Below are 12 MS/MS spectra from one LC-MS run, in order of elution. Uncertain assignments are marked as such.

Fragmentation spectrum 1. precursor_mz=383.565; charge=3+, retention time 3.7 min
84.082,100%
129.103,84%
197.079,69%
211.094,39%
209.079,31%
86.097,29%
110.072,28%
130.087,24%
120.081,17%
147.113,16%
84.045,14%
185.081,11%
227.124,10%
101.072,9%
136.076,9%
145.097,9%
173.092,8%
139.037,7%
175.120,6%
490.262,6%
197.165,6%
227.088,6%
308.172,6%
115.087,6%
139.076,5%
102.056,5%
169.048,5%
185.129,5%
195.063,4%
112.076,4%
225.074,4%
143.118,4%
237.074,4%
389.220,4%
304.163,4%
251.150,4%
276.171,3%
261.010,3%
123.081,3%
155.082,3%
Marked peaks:
84.082 Imm-K-NH3
129.103 y1-H2O
86.097 Imm-L/I
130.087 y1-NH3
120.081 Imm-F
147.113 y1
84.045 Imm-Q-NH3
101.072 Imm-Q
490.262 y4
Potential peptides:
* KIAAFKNTQK, probability 0.60
* anything else, probability 0.40

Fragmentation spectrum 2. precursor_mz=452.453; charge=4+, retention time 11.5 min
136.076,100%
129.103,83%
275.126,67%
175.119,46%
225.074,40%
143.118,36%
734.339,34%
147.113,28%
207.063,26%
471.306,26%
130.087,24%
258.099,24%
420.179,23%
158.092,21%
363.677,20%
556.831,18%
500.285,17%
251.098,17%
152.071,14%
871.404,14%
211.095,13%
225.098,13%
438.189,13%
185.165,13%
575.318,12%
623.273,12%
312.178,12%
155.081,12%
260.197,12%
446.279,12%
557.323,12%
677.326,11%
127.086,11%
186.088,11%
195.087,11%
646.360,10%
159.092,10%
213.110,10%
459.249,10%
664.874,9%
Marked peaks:
136.076 Imm-Y
275.126 b2
175.119 y1
734.339 y6
420.179 b3-H2O
158.092 y1-NH3
871.404 y7
438.189 b3
623.273 b6
312.178 y2
677.326 y5
186.088 internal AGG
459.249 y3
Potential peptides:
* HHYAGGPESHGSMFHR, probability 0.99
Molecular formula: C78H107N27O22S; Bonds covered: 9 of 15

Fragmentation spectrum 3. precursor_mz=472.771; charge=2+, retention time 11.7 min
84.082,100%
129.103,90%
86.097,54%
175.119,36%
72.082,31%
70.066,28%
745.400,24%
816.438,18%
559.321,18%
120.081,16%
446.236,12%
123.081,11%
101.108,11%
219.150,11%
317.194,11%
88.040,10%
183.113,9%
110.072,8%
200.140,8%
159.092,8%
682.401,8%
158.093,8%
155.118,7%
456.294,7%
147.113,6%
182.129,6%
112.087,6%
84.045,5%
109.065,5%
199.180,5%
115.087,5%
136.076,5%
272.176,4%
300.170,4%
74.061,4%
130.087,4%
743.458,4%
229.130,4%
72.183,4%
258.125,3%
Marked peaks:
84.082 Imm-K-NH3
86.097 Imm-L/I
175.119 y1
745.400 y6
816.438 y7
559.321 y5
446.236 y4
101.108 a1
317.194 y3
183.113 b2-NH3
200.140 b2
159.092 Imm-W
158.093 y1-NH3
182.129 b2-H2O
112.087 Imm-R-NH3
84.045 Imm-E-H2O
300.170 y3-NH3
229.130 y2-NH3
Potential peptides:
* KAWLEAAR, probability 0.99
Molecular formula: C43H69N13O11; Bonds covered: 6 of 7

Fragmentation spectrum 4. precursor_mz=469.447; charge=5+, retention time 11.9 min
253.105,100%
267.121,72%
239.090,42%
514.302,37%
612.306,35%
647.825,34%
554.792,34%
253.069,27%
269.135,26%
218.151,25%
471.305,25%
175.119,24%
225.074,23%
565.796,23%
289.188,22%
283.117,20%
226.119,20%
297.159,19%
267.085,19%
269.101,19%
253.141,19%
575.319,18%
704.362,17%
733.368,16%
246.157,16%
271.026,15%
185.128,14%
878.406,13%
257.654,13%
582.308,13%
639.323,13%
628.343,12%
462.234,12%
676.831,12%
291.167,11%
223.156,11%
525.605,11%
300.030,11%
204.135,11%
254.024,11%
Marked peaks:
514.302 y5
218.151 y2
289.188 y3
733.368 b13²⁺
257.654 y5²⁺
628.343 y6
676.831 b12²⁺
Potential peptides:
* M[Oxidation]DKRTPGVGEHQLHINPQAAK, probability 0.90
Molecular formula: C99H163N33O31S; Bonds covered: 6 of 20

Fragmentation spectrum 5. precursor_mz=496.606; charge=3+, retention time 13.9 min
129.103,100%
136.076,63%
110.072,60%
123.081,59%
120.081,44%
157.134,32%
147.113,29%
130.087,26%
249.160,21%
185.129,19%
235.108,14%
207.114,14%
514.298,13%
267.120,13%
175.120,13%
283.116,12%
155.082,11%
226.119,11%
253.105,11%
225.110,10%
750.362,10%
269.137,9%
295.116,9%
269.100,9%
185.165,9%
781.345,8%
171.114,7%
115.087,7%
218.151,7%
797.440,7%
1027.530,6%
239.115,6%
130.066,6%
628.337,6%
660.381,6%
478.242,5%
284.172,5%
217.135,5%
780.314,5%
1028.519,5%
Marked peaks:
129.103 y1-H2O
136.076 Imm-Y
110.072 Imm-H
120.081 Imm-F
157.134 a2
147.113 y1
130.087 y1-NH3
185.129 b2
235.108 internal AY
207.114 internal AY-CO
797.440 y6
1027.530 y8
239.115 internal TH
660.381 y5
284.172 y2
Potential peptides:
* IAYLTEHFKTHK, probability 0.99
Molecular formula: C70H106N18O18; Bonds covered: 6 of 11

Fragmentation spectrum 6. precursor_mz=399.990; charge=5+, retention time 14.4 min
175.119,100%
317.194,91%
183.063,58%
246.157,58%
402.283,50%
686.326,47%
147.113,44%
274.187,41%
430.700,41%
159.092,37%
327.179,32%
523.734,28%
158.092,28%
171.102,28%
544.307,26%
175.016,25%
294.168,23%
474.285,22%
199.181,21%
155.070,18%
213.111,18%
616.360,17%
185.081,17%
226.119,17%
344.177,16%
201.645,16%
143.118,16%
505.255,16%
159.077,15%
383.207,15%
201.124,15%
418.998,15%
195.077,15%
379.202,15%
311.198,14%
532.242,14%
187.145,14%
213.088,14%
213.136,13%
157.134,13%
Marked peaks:
175.119 y1
317.194 y3
246.157 y2
430.700 b6²⁺
159.092 Imm-W
523.734 b8²⁺
158.092 y1-NH3
294.168 b2
Potential peptides:
* HRHQWDADKASAEM[Oxidation]AAR, probability 0.90
Molecular formula: C82H126N30O27S; Bonds covered: 6 of 16

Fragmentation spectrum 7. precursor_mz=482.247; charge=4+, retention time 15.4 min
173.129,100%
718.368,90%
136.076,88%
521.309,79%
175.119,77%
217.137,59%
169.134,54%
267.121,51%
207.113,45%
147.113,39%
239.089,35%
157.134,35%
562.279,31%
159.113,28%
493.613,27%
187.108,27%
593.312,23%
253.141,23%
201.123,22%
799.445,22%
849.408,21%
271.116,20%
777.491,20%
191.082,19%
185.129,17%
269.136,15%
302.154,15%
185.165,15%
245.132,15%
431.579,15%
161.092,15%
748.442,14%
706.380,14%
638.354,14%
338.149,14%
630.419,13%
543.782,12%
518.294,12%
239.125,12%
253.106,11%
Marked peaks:
175.119 y1
157.134 a2
593.312 y4
185.129 b2
543.782 y8²⁺
Potential peptides:
* IAQNNAEVEQHVFRDR, probability 0.90
Molecular formula: C81H128N28O27; Bonds covered: 4 of 15

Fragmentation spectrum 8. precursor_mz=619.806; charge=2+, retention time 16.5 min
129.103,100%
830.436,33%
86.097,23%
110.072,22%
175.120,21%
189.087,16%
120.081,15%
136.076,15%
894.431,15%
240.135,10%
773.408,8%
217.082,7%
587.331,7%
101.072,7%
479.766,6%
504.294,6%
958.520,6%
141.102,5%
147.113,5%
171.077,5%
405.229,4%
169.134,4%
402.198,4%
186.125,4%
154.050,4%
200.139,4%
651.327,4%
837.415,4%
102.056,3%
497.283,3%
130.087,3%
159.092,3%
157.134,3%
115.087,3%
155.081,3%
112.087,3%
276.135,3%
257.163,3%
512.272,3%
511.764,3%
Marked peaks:
830.436 y7-CH4SO
175.120 y1
189.087 a2
894.431 y7
773.408 y6-CH4SO
217.082 b2
587.331 y5-CH4SO
479.766 y8-CH4SO²⁺
504.294 y4
405.229 y3
402.198 b4
651.327 y5
837.415 y6
102.056 Imm-E
159.092 Imm-W
112.087 Imm-R-NH3
257.163 y2-NH3
511.764 y8²⁺
Potential peptides:
* SEKGWM[Oxidation]VMVR, probability 0.99
Molecular formula: C53H87N15O15S2; Bonds covered: 7 of 9

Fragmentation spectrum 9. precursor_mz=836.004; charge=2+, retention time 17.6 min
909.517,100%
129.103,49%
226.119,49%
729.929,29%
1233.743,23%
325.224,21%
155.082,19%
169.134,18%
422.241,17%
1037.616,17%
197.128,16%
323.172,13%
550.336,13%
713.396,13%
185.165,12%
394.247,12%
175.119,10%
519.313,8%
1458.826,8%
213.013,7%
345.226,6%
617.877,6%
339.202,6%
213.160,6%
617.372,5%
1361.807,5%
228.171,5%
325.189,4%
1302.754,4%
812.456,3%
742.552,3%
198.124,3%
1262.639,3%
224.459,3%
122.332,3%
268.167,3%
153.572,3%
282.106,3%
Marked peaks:
909.517 y9
226.119 internal PGA
729.929 y15²⁺
1233.743 y12
325.224 internal PVK
155.082 internal PG
169.134 internal VP-CO
422.241 internal PGAPV
1037.616 y10
197.128 internal VP
323.172 internal PGAP
550.336 internal PGAPVK
713.396 y7
185.165 a2
175.119 y1
519.313 y10²⁺
1458.826 y15
345.226 y3
617.877 y12²⁺+i
339.202 internal VPAA
213.160 b2
617.372 y12²⁺
1361.807 y14
228.171 internal VK
325.189 internal VPGA
812.456 y8
268.167 internal APV
Potential peptides:
* LVPGAPVKPVPAAEAVR, probability 0.99
Molecular formula: C77H131N21O20; Bonds covered: 9 of 16

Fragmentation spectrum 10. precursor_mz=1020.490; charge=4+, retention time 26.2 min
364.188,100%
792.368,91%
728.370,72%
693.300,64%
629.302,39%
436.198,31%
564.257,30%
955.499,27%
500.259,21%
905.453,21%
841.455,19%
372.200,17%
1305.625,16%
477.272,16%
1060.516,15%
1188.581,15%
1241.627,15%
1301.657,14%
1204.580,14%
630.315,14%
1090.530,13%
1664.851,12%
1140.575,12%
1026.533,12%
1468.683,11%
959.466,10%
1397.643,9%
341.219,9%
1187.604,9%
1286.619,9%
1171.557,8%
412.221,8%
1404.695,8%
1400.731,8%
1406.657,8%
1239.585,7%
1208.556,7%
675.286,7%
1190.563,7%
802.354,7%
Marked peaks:
364.188 b3
792.368 y7
728.370 y7-CH4SO
693.300 y6
629.302 y6-CH4SO
436.198 y4
564.257 y5
955.499 y9-CH4SO
500.259 y5-CH4SO
905.453 y8
841.455 y8-CH4SO
372.200 y4-CH4SO
1305.625 y12
477.272 b4
1241.627 y12-CH4SO
1204.580 y11
1090.530 y10
1664.851 b14
1140.575 y11-CH4SO
1026.533 y10-CH4SO
1468.683 y13
341.219 internal VLQ
412.221 internal PEGK
1404.695 y13-CH4SO
675.286 y6-H2O
Potential peptides:
* TYVLQTSQNPYRVNPEGKYDQEYTNANIVEQGM[Oxidation]GR, probability 0.90
Molecular formula: C175H268N50O61S; Bonds covered: 12 of 34

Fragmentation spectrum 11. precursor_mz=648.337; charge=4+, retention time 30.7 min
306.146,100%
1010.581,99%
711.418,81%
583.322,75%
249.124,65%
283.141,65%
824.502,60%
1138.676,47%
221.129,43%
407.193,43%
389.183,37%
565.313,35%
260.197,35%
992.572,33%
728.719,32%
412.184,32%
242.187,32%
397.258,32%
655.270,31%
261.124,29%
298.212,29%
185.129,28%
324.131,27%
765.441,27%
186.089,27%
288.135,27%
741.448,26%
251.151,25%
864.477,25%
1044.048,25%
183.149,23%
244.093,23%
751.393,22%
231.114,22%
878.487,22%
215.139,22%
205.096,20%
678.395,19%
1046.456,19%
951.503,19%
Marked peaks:
306.146 b3
1010.581 y8
711.418 y6
583.322 y5
249.124 internal FT
283.141 internal PGQ
824.502 y7
1138.676 y9
221.129 internal FT-CO
407.193 b4
389.183 b4-H2O
565.313 y5-H2O
260.197 y2
992.572 y8-H2O
728.719 y18³⁺
412.184 internal PGQE
242.187 y2-H2O
397.258 y3
655.270 internal PGQENE
324.131 internal GEH
765.441 y12²⁺
186.089 internal GQ
288.135 b3-H2O
251.151 internal HI
1044.048 y17²⁺
244.093 internal EN
231.114 internal FT-H2O
205.096 internal GF
951.503 y15²⁺
Potential peptides:
* TGFTPGQENEFMIKWLKGEHIK, probability 0.98
Molecular formula: C119H180N30O33S; Bonds covered: 12 of 21

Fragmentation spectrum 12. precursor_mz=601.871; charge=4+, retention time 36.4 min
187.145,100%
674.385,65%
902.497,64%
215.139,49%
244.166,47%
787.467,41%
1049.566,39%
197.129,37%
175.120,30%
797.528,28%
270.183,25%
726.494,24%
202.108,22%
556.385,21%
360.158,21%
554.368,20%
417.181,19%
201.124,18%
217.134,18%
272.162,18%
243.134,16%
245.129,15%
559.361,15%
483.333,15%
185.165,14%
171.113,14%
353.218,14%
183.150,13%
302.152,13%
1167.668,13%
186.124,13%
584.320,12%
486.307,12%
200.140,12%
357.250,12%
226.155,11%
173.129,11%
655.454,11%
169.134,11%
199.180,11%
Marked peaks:
187.145 a2
215.139 b2
244.166 y2
197.129 b2-H2O
797.528 y8
270.183 y5-NH3²⁺
726.494 y7
556.385 y5
272.162 internal TIG
357.250 y3
226.155 y2-H2O
655.454 y6
Potential peptides:
* ITIGVLEGKVVQAADLAAVAKLPK, probability 0.90
Molecular formula: C110H194N28O31; Bonds covered: 7 of 23

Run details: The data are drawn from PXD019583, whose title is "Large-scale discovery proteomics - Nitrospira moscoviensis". Taxon: Nitrospira moscoviensis. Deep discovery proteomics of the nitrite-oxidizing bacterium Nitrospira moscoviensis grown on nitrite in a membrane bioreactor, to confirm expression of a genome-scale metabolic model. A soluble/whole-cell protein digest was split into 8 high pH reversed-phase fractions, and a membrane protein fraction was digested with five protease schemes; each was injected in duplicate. Conditions of this sample: strain: M-1; genome: NZ_CP011801.1; material: cells; medium: NOB mineral salts medium with nitrite; setting: membrane bioreactor, steady state; extract: membrane protein fraction (DDM solubilised). Protease used: trypsin. Instrument for these spectra: Q Exactive.